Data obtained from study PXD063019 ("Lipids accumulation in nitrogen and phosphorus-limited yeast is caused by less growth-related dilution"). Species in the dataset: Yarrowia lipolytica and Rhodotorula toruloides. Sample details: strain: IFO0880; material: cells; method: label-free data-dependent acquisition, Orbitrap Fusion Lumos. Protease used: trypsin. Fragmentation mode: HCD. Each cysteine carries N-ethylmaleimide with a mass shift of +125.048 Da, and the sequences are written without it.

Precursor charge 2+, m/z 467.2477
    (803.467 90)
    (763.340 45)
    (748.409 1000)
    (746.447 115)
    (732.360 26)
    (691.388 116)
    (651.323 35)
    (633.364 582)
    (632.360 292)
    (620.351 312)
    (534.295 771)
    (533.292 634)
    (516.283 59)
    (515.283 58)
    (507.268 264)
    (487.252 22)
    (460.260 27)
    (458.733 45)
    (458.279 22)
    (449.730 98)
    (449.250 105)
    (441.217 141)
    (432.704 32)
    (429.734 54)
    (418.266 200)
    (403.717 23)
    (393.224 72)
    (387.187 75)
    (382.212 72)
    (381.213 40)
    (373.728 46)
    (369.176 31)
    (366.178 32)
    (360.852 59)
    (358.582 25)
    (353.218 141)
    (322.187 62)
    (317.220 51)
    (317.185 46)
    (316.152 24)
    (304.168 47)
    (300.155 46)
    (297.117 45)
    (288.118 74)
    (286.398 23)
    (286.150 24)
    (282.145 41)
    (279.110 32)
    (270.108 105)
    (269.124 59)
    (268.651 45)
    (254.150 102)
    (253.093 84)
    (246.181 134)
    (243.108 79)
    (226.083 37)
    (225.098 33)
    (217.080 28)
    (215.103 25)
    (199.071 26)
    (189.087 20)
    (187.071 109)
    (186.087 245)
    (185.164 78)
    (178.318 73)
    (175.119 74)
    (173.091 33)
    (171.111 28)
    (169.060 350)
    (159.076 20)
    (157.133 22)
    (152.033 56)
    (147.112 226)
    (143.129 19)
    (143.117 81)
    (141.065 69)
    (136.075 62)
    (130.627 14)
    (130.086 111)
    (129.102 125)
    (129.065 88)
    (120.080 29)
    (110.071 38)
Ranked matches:
1) GQGALNAFR: 0.99
Modified residues: none | Theoretical neutral mass: 932.4828 Da | Explained intensity: 31% | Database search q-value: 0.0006 | Observed mass: 932.481 Da | Stretches of unproven order: G1-Q2
Fragment ions:
* 175.119 = y1 +R
* 322.187 = y2 +F
* 393.224 = y3 +A
* 507.268 = y4 +N
* 620.351 = y5 +L
* 691.388 = y6 +A
* 748.409 = y7 +G
* 186.087 = b2 +GQ
* 243.108 = b3 +G
* 169.060 = b2-NH3
* 225.098 = b3-H2O
* 226.083 = b3-NH3
* 297.117 = b4-NH3
* 458.733 = prec-NH3²⁺
* 120.080 = Imm-F